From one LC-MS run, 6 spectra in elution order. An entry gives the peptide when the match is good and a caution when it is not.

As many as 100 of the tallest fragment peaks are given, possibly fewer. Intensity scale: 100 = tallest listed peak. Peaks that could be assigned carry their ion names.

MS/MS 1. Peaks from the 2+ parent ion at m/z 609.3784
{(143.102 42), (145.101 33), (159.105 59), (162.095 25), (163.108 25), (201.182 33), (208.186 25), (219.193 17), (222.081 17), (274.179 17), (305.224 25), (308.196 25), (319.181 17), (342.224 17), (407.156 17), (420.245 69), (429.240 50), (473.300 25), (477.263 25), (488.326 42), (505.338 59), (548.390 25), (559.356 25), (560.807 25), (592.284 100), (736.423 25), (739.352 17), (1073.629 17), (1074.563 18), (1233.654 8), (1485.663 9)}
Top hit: unknown

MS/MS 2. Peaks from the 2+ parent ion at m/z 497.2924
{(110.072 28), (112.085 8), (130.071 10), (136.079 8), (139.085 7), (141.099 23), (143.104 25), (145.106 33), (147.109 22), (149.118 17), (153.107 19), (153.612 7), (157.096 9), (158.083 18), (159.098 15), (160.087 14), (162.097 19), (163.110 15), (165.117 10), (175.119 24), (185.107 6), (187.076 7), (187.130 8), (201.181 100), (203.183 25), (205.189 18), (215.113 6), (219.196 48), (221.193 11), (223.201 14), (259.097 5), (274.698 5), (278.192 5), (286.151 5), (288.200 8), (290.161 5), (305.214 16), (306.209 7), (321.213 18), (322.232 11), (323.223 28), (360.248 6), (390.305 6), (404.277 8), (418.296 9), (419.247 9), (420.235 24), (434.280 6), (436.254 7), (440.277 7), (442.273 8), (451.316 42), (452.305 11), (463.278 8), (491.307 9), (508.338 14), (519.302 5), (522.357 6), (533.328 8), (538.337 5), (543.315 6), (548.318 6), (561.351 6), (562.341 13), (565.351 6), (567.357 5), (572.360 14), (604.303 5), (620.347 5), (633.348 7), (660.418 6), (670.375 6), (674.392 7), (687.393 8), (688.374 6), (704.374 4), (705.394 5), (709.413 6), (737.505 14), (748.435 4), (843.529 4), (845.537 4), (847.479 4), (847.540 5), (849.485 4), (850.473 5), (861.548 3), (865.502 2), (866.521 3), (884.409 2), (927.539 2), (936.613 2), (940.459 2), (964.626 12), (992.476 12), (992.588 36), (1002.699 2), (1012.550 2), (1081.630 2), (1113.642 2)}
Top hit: no reliable match

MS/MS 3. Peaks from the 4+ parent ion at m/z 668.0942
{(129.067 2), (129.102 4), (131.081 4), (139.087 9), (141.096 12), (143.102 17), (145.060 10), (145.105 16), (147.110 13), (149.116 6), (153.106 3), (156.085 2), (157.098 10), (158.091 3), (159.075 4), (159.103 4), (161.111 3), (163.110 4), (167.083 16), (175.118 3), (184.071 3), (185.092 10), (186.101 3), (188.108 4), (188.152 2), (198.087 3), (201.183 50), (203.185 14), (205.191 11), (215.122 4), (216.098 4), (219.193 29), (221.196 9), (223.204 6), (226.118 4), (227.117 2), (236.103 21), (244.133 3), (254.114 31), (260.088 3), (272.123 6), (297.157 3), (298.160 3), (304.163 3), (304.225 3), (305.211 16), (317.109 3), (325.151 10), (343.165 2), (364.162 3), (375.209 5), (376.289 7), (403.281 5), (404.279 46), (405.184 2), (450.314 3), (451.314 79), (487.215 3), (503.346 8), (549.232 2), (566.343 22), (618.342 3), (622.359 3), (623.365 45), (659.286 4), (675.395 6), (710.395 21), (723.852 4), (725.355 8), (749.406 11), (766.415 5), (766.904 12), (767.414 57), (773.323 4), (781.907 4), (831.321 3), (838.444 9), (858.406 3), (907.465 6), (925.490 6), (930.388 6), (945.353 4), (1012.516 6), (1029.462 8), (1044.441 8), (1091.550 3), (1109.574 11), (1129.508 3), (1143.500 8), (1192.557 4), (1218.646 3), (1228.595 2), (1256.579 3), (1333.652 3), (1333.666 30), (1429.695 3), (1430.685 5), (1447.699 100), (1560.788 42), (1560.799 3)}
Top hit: not identified

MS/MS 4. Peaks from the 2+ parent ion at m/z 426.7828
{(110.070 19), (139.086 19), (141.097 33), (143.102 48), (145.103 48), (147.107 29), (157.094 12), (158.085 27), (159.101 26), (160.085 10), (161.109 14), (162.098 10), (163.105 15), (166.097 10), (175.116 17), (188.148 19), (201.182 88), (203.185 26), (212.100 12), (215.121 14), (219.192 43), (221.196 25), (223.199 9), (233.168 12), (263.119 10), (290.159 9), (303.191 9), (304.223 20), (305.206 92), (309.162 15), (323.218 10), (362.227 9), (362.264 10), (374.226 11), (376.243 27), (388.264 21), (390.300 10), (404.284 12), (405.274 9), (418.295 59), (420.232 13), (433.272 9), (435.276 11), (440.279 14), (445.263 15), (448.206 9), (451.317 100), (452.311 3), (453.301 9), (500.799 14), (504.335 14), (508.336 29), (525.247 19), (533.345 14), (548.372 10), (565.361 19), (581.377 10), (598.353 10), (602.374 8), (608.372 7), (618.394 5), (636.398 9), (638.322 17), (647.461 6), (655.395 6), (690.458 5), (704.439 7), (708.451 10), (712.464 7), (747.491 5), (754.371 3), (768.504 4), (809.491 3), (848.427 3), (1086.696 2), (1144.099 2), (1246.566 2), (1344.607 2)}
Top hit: unidentified

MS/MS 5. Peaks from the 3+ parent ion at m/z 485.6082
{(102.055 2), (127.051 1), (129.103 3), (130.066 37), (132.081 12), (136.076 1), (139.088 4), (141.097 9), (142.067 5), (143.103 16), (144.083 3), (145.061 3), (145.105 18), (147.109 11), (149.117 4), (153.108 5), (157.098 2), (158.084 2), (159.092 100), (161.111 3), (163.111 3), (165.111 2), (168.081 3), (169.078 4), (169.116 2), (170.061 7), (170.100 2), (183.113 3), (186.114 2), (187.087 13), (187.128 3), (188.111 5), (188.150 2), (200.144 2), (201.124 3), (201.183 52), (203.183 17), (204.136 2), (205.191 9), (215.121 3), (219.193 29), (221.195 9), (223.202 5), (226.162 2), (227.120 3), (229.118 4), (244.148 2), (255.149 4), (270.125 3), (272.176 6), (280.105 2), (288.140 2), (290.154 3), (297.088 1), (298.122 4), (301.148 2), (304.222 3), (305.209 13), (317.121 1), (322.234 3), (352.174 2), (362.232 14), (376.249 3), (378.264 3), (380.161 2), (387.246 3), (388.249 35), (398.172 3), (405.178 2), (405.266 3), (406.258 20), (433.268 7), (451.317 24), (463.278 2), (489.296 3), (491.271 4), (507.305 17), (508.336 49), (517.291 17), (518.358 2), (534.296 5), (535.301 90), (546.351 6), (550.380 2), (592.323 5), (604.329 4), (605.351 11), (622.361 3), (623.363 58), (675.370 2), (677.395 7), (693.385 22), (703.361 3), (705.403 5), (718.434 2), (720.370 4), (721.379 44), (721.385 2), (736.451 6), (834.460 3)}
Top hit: no confident match

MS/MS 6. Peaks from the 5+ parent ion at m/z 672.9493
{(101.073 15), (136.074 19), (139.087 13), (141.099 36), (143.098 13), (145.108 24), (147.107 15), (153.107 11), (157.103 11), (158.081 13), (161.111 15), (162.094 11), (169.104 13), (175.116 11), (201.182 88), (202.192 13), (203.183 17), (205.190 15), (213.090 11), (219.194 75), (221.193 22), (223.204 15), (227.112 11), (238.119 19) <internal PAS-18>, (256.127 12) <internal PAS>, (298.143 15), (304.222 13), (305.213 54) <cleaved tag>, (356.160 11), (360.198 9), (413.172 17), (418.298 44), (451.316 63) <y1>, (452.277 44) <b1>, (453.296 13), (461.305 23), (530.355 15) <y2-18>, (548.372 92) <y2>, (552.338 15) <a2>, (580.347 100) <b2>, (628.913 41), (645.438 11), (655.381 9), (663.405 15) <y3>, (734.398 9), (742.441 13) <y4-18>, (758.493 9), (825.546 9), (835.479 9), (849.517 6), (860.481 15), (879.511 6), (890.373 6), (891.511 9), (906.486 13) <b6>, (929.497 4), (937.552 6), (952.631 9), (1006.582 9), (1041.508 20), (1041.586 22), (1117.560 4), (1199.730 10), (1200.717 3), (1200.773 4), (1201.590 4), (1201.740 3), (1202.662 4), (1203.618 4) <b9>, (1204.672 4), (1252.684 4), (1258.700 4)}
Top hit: [+304.2054]-FQPASAPAEDC[+45.9877]ISSSTEPK[+304.2054]PDPK[+304.2054]
Match confidence: 70%

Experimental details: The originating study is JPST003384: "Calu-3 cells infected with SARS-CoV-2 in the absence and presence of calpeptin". Derived from Homo sapiens. The study examines how the proteome of the human lung adenocarcinoma cell line Calu-3 changes on SARS-CoV-2 infection. Infection was done with and without calpeptin, a cysteine protease inhibitor that acts on the viral protease Mpro and on host cathepsin L and calpain. Each sample was fractionated, apparently by cation exchange, and the fractions were analysed by LC-MS/MS. Conditions of this sample: strain: Calu-3; material: cells. Proteolysis was carried out with trypsin. MS/MS acquired on TripleTOF 5600.